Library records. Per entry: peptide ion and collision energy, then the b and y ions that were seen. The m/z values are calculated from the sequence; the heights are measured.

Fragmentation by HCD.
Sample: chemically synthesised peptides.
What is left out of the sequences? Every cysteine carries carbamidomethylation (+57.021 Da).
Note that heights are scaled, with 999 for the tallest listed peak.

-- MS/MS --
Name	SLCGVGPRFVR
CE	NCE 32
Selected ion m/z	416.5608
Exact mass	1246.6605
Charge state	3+
[524.2795:999] [y(9)^2] [444.2641:260] [y(8)^2] [175.1190:130] [y(1)] [366.2192:70] [y(6)^2] [201.1234:50] [b(2)] [580.8215:40] [y(10)^2] [415.7534:30] [y(7)^2] [421.2558:20] [y(3)] [337.7085:10] [y(5)^2]

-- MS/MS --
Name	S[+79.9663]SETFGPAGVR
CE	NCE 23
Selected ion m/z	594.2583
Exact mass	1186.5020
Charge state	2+
[556.3202:999] [y(6)] [804.4363:829] [y(8)] [703.3886:589] [y(7)] [499.2987:270] [y(5)] [384.0803:150] [b(3)] [485.1279:140] [b(4)] [175.1190:110] [y(1)] [255.0377:80] [b(2)] [331.2088:80] [y(3)] [467.2431:70] [y(9)^2]
[933.4789:70] [y(9)] [402.7218:40] [y(8)^2] [632.1964:40] [b(5)] [274.1874:20] [y(2)]

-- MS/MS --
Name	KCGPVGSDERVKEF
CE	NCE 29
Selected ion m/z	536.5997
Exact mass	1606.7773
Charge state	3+
[404.2216:999] [y(6)^2] [740.3484:758] [y(13)^2] [660.3331:500] [y(12)^2] [801.3560:354] [b(8)] [657.3351:322] [b(12)^2] [166.0863:258] [y(1)] [721.8564:258] [b(13)^2] [631.8224:161] [y(11)^2] [289.1329:113] [b(2)] [593.2877:97] [b(11)^2]
[1066.5164:97] [y(9)] [533.7618:81] [y(9)^2] [423.2238:48] [y(3)] [542.2755:48] [b(5)] [543.7535:48] [b(10)^2] [807.4359:48] [y(6)] [295.1288:32] [y(2)] [339.7003:32] [y(5)^2] [346.1544:32] [b(3)] [443.2071:32] [b(4)]
[505.2511:32] [y(8)^2] [599.2970:32] [b(6)] [922.4629:32] [y(7)] [1009.4949:32] [y(8)] [583.2960:16] [y(10)^2]

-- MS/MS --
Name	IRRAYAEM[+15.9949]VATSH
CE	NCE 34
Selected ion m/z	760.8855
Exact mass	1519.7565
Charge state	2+
[156.0768:999] [y(1)] [243.1088:450] [y(2)] [344.1565:200] [y(3)] [415.1936:180] [y(4)] [430.7405:160] [b(7)^2] [683.3508:140] [b(12)^2] [589.3110:110] [b(10)^2] [860.4737:90] [b(7)] [504.2582:70] [b(8)^2] [639.8348:70] [b(11)^2]
[426.2935:60] [b(3)] [514.2620:60] [y(5)] [553.7924:50] [b(9)^2] [270.1924:30] [b(2)]